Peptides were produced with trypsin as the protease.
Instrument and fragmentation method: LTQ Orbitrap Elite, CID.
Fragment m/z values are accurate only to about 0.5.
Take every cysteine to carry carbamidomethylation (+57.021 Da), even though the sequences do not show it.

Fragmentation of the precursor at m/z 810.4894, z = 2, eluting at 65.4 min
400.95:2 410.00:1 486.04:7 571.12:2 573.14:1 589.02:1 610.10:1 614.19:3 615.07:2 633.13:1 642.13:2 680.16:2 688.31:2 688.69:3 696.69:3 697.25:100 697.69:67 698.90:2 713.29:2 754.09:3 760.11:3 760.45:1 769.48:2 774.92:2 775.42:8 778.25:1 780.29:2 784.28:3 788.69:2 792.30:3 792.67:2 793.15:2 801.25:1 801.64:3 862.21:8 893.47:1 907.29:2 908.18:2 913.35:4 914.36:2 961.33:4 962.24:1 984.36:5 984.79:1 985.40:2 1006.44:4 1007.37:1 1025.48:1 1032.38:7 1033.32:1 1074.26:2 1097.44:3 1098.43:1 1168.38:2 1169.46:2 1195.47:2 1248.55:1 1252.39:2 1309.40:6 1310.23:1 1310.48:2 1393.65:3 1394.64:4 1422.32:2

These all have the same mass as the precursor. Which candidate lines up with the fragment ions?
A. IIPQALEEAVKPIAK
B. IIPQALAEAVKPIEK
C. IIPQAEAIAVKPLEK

Selected: B, IIPQALAEAVKPIEK.

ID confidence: 99%
Annotated peaks: 697.25 (y13++); 486.04 (y4); 984.36 (y9); 1006.44 (b10); 913.35 (y8); 1393.65 (y13); 1097.44 (y10); 614.19 (y5); 784.28 (y7); 1168.38 (y11); 713.29 (y6); 914.36 (y8 13C); 1169.46 (y11 13C); 1007.37 (b10 13C); 1098.43 (y10 13C)